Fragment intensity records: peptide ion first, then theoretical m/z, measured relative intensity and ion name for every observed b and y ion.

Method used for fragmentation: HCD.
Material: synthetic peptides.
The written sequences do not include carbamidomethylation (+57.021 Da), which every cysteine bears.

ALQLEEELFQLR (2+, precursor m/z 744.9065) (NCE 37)
175.119 68 y1
185.128 71 b2
288.203 32 y2
313.187 90 b3
416.262 39 y3
426.271 9 b4
555.314 3 b5
563.330 68 y4
676.414 62 y5
684.356 2 b6
805.457 53 y6
813.399 1 b7
934.499 80 y7
1063.542 100 y8
1176.626 87 y9
1304.684 12 y10

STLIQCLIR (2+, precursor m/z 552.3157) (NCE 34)
175.119 36 y1
189.087 15 b2
288.203 11 y2
302.171 13 b3
345.192 3 y5^2+
401.287 8 y3
401.734 2 y6^2+
415.255 2 b4
561.318 31 y4
689.376 100 y5
802.460 77 y6
915.544 40 y7

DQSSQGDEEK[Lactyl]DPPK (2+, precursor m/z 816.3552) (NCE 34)
147.113 12 y1
244.093 100 b2
244.166 2 y2
341.218 5 y3
656.361 2 y5
785.404 2 y6

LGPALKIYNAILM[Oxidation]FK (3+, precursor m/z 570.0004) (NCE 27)
171.113 17 b2
268.166 3 b3
294.181 6 y2
334.196 6 y5^2+
339.203 11 b4
441.217 9 y3
452.287 9 b5
521.308 6 b10^2+
554.301 60 y4
580.382 6 b6
628.857 14 y10^2+
667.385 34 y5
685.399 29 y11^2+
693.466 6 b7
720.918 29 y12^2+
738.422 23 y6
769.444 69 y13^2+
797.955 100 y14^2+
852.465 14 y7
856.529 3 b8
1015.528 9 y8
1041.609 11 b10
1128.612 9 y9

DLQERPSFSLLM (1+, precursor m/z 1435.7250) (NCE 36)
229.118 9 b2
357.177 24 b3
486.219 10 b4
642.321 78 b5
739.373 2 b6
794.412 33 y7
826.405 6 b7
950.513 47 y8
973.474 4 b8
1060.506 5 b9
1079.555 5 y9
1173.590 7 b10
1207.614 6 y10
1286.674 16 b11
1320.698 100 y11